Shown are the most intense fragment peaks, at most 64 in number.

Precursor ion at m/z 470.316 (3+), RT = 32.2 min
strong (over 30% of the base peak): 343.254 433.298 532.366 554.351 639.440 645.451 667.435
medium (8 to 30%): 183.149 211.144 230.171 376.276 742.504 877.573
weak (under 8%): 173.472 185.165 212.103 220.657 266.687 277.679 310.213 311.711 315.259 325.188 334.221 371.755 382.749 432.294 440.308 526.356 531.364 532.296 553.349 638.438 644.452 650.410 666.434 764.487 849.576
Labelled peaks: 183.15 is internal LP-28, 211.14 is internal LP, 212.10 is internal PN, 230.17 is intact tag, 266.69 is y3^2+, 310.21 is internal PLV, 315.26 is a1, 325.19 is internal PNL, 343.25 is b1, 371.76 is y5^2+, 376.28 is y1, 433.30 is y2, 440.31 is b2, 526.36 is a3, 532.37 is y3, 554.35 is b3, 639.44 is a4, 645.45 is y4, 650.41 is b4-17, 667.44 is b4, 742.50 is y5, 764.49 is b5, 849.58 is a6, 877.57 is b6
Peptide call: (tmt)-LPNLPLVGK(tmt)
Probability: 99%
Modified residues: a TMT 6/10/11-plex tag on the N-terminus and a TMT 6/10/11-plex tag on K9; Formula: C61[13C]8H119N13[15N]2O15; Backbone bonds with an ion: 8 of 8; Source protein: Uncharacterized protein (CHLRE_02g093650v5, A8I9I9); Taxon: Chlamydomonas reinhardtii; Stretches of unproven order: none

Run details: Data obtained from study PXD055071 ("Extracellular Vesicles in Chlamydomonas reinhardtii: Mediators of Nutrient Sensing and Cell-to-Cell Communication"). Taxon: Chlamydomonas reinhardtii. Recorded for this sample: material: extracellular vesicles from culture medium. The protein sample was treated with trypsin for digestion. Data were collected with HCD fragmentation on Orbitrap Fusion.